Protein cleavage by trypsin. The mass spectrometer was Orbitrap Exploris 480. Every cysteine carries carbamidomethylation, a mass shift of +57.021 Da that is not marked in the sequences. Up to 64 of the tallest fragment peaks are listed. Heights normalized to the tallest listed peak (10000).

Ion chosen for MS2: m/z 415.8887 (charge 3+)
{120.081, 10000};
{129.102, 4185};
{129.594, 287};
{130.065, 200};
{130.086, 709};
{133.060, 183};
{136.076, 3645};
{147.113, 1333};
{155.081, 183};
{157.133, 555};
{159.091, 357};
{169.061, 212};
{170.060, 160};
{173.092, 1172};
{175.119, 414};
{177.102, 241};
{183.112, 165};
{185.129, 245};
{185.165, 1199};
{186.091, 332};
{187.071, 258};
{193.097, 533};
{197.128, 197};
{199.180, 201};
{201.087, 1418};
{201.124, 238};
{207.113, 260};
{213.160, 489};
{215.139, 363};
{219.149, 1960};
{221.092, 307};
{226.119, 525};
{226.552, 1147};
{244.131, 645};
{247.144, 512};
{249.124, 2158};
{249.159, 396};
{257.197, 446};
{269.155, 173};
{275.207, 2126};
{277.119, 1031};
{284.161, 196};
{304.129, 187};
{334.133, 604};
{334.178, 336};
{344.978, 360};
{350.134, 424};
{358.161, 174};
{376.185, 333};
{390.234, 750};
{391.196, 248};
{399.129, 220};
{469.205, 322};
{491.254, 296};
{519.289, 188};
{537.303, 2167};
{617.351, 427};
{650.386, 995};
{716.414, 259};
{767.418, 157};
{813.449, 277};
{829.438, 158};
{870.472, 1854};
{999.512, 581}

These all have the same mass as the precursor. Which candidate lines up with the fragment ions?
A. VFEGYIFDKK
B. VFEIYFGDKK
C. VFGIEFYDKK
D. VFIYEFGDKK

Which one? A, VFEGYIFDKK.

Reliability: firm
Assignments: 120.081 imm F; 129.102 y1-H2O; 136.076 imm Y; 537.303 y4; 249.124 int(FE-CO); 275.207 y2; 219.149 a2; 870.472 y7; 147.113 y1; 277.119 int(FE); 650.386 y5; 390.234 y3; 130.086 y1-NH3; 244.131 int(DK); 999.512 y8; 193.097 int(GY-CO); 247.144 b2; 257.197 y2-H2O; 350.134 int(EGY); 334.178 int(GYI); 376.185 b3; 221.092 int(GY); 491.254 y8-H2O++; 129.594 y2-NH3++; 813.449 y6; 187.071 int(EG); 391.196 int(FDK); 169.061 int(EG-H2O); 519.289 y4-H2O; 269.155 y4++